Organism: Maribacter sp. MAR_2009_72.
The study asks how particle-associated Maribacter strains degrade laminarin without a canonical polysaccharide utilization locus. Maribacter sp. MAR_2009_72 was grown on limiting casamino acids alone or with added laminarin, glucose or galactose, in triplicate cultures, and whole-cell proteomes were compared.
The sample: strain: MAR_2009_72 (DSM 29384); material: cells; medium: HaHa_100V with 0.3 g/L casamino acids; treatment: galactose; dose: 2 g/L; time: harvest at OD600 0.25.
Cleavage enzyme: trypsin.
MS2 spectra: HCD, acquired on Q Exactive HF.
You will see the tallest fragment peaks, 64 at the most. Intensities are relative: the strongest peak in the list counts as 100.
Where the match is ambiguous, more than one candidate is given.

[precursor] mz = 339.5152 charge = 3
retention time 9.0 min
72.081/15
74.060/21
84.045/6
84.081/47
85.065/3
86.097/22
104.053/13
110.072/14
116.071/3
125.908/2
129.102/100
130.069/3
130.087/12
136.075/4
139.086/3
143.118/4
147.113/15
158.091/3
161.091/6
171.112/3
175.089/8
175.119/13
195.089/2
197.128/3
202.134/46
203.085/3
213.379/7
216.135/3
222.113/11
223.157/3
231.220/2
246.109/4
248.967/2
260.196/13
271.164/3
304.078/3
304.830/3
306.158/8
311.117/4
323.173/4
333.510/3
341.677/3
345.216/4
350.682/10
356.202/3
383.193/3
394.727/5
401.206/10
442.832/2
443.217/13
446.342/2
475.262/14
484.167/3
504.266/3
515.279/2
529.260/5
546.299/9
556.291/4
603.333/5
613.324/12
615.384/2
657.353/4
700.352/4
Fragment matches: 74.060 (immonium T) | 84.081 (immonium K-NH3) | 86.097 (immonium L/I) | 104.053 (immonium M) | 110.072 (immonium H) | 158.091 (y1-NH3+) | 175.119 (y1+) | 216.135 (b2+) | 222.113 (y3++) | 246.109 (int. TSG) | 306.158 (y2+) | 333.510 (parent-H2O+++) | 341.677 (y6-H2O++) | 350.682 (y6++) | 401.206 (y7++) | 443.217 (y3+) | 613.324 (y5+) | 700.352 (y6+)
Proposed peptide: SKTSGIHMR (confidence 0.98)
Mods: none
Formula: C41H73N15O13S
Mass error: +0.5 ppm
Cleavages seen: 6 of 8
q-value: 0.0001
Observed mass: 1015.524 Da
Order taken from the database: S1-K2, G5-I6